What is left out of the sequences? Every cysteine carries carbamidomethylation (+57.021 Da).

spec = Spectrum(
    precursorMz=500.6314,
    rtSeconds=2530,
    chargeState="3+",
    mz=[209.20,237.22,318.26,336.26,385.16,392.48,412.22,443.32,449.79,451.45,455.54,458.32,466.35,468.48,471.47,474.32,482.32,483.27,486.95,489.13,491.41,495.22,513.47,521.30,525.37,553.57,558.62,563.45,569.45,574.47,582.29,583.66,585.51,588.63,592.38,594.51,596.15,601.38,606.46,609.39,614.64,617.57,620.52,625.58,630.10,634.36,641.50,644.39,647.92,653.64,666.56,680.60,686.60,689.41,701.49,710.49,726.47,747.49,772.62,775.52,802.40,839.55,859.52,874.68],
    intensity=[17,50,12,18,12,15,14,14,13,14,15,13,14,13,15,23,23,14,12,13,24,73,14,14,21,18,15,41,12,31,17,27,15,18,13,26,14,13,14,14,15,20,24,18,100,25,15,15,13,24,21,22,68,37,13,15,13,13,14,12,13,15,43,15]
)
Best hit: KLAAEKGIDLSQVK, very high, 99%
Modifications: none
Molecular formula: C66H118N18O21
Monoisotopic mass: 1498.8719 Da
Precursor error: +0.3 ppm
Matched intensity: 27%
Bond coverage: 8 of 13
From protein: Acetyltransferase component of pyruvate dehydrogenase complex (DLAT, A0ABM5EQH7)
Measured neutral mass: 1498.872 Da
Peak labels: y5 at 574.47, y6 +D at 689.41, y7 +I at 802.40, y8 +G at 859.52, y11++ +AEK at 594.51, y12++ +A at 630.10, y13++ +L at 686.60, b5 at 513.47, b6 +K at 641.50, y4-H2O at 443.32

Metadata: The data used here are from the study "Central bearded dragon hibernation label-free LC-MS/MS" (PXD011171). The sample under study is from Pogona vitticeps. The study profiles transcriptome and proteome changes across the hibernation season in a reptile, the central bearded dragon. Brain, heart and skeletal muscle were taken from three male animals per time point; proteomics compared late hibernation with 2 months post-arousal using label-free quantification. Digested with trypsin. Instrument: Orbitrap Fusion Lumos. Fragment tolerance: 0.5 m/z.